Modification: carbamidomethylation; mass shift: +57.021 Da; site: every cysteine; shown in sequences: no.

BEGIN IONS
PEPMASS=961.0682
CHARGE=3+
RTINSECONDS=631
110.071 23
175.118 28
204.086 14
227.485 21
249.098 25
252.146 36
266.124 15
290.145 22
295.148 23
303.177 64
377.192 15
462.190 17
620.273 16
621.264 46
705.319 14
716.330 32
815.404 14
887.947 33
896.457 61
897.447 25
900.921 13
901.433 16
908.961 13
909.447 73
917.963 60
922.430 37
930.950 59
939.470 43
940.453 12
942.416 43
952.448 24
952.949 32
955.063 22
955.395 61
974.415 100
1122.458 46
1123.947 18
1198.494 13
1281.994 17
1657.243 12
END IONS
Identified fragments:
m/z 110.071: H immonium
m/z 175.118: y1
m/z 249.098: b2-NH3
m/z 266.124: b2
m/z 303.177: y2
m/z 377.192: b3-NH3
m/z 620.273: b5-H2O
m/z 621.264: b5-NH3
m/z 705.319: y6
m/z 955.063: prec-H2O+++
m/z 955.395: prec-NH3+++
m/z 974.415: y9
m/z 1122.458: y21++
m/z 1123.947: b21-NH3++
m/z 1198.494: y11
Peptide: QHKEDPGESCVDTEASHPGDSAEDQR (confidence 90%)
Formula: C113H173N37O50S
Mass error: -0.9 ppm
Intensity explained: 40%
Protein match: LRR binding FLII interacting protein 1 (LRRFIP1, A0A3Q1MHP5)
Precursor neutral mass: 2880.183 Da
Residues whose order the peaks leave open: Q1-H2, K3-D5, P6-A15, S16-H17, P18-D20, S21-D24

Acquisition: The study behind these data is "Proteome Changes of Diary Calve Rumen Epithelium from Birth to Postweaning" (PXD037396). The specimen is from Bos taurus. Enzymatic digestion was performed using trypsin. Instrument = Q Exactive HF; fragmentation = HCD.